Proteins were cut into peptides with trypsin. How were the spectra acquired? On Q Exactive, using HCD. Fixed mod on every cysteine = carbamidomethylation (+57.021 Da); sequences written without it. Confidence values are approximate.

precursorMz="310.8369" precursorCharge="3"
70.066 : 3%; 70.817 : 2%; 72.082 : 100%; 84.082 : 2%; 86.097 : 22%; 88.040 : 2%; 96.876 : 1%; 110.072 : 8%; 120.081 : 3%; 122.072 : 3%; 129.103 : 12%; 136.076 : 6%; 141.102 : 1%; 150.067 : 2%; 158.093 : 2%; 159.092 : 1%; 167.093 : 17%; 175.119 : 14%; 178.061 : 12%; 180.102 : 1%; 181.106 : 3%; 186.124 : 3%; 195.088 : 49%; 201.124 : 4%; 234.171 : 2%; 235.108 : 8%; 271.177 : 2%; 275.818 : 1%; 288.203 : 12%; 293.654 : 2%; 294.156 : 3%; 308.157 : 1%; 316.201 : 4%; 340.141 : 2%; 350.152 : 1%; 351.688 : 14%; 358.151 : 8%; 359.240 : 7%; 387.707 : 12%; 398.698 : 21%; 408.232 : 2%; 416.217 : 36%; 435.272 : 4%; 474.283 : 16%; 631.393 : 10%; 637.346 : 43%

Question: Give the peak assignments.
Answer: y1 +R at 175.119 | y2 +L at 288.203 | y3 +W at 474.283 | y4 +Y at 637.346 | y5^2 +H at 387.707 | y6^2 +G at 416.217 | b3 +VGH at 294.156 | y1-NH3 at 158.093 | y2-NH3 at 271.177 | a2 at 129.103 | GH-CO internal at 167.093 | GH internal at 195.088 | YW internal at 350.152 | GHY internal at 358.151 | imm V at 72.082 | imm L/I at 86.097 | imm H at 110.072 | imm Y at 136.076 | imm W at 159.092

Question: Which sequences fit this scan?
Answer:
1) VGHYWLR, probability 99%

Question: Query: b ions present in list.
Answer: b3.